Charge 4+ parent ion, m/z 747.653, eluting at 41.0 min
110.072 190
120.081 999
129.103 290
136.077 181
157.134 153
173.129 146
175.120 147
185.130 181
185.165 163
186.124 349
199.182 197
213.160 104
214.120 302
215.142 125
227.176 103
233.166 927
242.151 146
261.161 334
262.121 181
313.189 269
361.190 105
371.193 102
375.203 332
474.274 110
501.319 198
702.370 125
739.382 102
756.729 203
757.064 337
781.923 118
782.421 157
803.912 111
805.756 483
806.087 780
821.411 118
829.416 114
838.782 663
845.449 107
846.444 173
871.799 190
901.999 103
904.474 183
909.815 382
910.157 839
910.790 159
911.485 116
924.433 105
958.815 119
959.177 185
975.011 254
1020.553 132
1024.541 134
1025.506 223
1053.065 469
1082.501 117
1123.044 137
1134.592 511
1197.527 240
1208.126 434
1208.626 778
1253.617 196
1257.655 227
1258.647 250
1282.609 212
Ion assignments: 175.120 (y1 +R), 501.319 (y5), 1020.553 (y9), 781.923 (y14++), 846.444 (y15++ +E), 975.011 (y17++ +EK), 1024.541 (y18++ +V), 1053.065 (y19++ +G), 702.370 (y19+++), 1134.592 (y20++ +Y), 756.729 (y20+++), 1208.126 (y21++ +F), 805.756 (y21+++), 1257.655 (y22++ +V), 838.782 (y22+++), 871.799 (y23+++ +V), 909.815 (y24+++ +N), 261.161 (b2 +LF), 375.203 (b3 +N), 474.274 (b4 +V), 233.166 (a2), 157.134 (internal-AL-CO), 185.130 (internal-AL), 186.124 (internal-NV-CO), 214.120 (internal-NV), 262.121 (internal-FN), 313.189 (internal-NVV), 361.190 (internal-FNV), 120.081 (immonium F), 136.077 (immonium Y), 757.064 (y20+++ M+1), 782.421 (y14++ M+1), 806.087 (y21+++ M+1), 910.157 (y24+++ M+1), 1208.626 (y21++ M+1)
Sequence: LFNVVFYGVEKETGRIDYEQVAALAR
Assignment confidence: 99%
Modifications: none | Chemical formula: C137H211N35O40 | Calculated monoisotopic mass: 2986.5553 Da | Explained intensity: 73% | Protein match: Serine hydroxymethyltransferase (glyA, Q72CT0) | Order taken from the database: L1-F2, E10-K11, T13-D17, Y18-V21, A22-A25
Likely interfering peptide: IQEVFDLAAEFGR, 2+, precursor 747.89. Ions: 242.151 (b2), 371.193 (b3), 845.449 (b7), 1025.506 (y9), 1253.617 (y11)

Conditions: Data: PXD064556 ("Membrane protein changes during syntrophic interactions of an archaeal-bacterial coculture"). Species listed for the study: Nitratidesulfovibrio vulgaris str. Hildenborough and Methanococcus maripaludis S2. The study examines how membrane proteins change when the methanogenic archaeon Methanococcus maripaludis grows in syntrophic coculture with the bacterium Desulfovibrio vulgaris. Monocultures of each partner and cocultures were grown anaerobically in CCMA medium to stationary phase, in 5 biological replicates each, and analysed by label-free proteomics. Experimental condition: material: whole cells; medium: CCMA medium, anaerobic, 37 °C; time: stationary phase. Proteolysis: trypsin. Peptides were fragmented with HCD and the spectra were recorded on Orbitrap Exploris 480.